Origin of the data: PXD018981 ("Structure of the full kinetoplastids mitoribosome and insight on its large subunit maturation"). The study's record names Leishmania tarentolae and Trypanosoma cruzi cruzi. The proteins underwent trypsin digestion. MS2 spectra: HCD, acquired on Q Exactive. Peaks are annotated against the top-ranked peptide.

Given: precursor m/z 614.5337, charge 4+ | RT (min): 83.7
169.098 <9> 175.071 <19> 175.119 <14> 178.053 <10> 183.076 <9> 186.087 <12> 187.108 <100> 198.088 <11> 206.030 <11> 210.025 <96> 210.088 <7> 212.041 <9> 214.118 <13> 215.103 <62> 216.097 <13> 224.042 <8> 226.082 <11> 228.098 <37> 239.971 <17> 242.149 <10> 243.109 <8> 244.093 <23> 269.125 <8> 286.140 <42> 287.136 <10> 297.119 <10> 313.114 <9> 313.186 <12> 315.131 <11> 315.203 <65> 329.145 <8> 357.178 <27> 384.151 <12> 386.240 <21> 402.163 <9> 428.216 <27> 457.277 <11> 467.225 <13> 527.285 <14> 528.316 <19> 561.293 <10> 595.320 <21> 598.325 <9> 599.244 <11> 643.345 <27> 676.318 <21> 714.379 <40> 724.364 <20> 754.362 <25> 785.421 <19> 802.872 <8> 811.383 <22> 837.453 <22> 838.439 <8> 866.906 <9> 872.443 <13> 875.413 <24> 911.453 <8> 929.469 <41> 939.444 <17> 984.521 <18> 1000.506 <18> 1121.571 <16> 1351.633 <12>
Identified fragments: [(175.119, "y1"), (186.087, "int. GAG"), (198.088, "int. SAG-H2O"), (216.097, "int. SAG"), (228.098, "b3-H2O"), (243.109, "int. GAN"), (287.136, "y2-NH3"), (315.131, "b4-H2O"), (402.163, "b5-H2O"), (467.225, "y3"), (561.293, "y8^2"), (595.320, "y4"), (676.318, "y10^2"), (724.364, "y5"), (754.362, "y12^2"), (802.872, "y13-NH3^2"), (811.383, "y13^2"), (837.453, "y6"), (866.906, "y15-NH3^2"), (875.413, "y15^2"), (939.444, "y17^2"), (984.521, "y7"), (1121.571, "y8"), (1351.633, "y10")]
Leading candidate: ASSSSSAGAGANGVDDHFLEKYER
Certainty: 99%
Next best: n/a
Modified residues: none | Backbone bonds with an ion: 12 of 23 | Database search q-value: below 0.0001 | Taxon: Leishmania tarentolae | Neutral mass: 2454.106 Da | Residues the ladder does not order: A1-A7, G8-A9, G10-A11, G13-V14, Y22-E23